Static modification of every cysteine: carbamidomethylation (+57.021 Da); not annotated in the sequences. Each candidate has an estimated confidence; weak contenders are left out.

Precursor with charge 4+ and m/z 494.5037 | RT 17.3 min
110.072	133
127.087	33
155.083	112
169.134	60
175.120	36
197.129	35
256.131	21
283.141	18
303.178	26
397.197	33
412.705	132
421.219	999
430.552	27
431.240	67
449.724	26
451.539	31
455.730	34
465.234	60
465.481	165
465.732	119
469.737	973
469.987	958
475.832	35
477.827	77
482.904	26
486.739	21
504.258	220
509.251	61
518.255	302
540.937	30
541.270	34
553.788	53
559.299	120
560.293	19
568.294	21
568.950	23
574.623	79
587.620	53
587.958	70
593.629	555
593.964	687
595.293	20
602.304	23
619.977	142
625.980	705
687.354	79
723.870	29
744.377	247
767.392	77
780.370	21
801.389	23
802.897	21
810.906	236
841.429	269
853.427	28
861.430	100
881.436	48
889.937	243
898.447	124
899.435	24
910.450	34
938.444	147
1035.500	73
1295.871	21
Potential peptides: {"VPGTSSSRPQHPGQQQQR": "99%"}
Formula: C80H131N31O28 | Calculated mass: 1973.9780 Da | Backbone bonds with an ion: 14 of 17 | Protein's organism: Homo sapiens | Precursor neutral mass: 1973.986 Da | Residues whose order the peaks leave open: S7-R8, P9-H11
What each peak is: {"imm(H)": 110.07, "int(PG-CO)": 127.09, "int(PG)": 155.08, "a2": 169.13, "y1": 175.12, "b2": 197.13, "int(PGT)": 256.13, "int(PGQ)": 283.14, "y2": 303.18, "y7-NH3 2+": 412.71, "y7 2+": 421.22, "y3": 431.24, "y17 4+": 469.74, "y17 4+ isotope": 469.99, "y14 3+": 540.94, "y14 3+ isotope": 541.27, "y4": 559.30, "y15 3+": 574.62, "y16 3+": 593.63, "y16 3+ isotope": 593.96, "y10 2+": 602.30, "y17 3+": 625.98, "y5": 687.35, "y12 2+": 723.87, "y6": 744.38, "y13 2+": 767.39, "y14 2+": 810.91, "y7": 841.43, "y15 2+": 861.43, "y16-NH3 2+": 881.44, "y16 2+": 889.94}

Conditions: The sample derives from Homo sapiens. MS/MS fragmentation: HCD.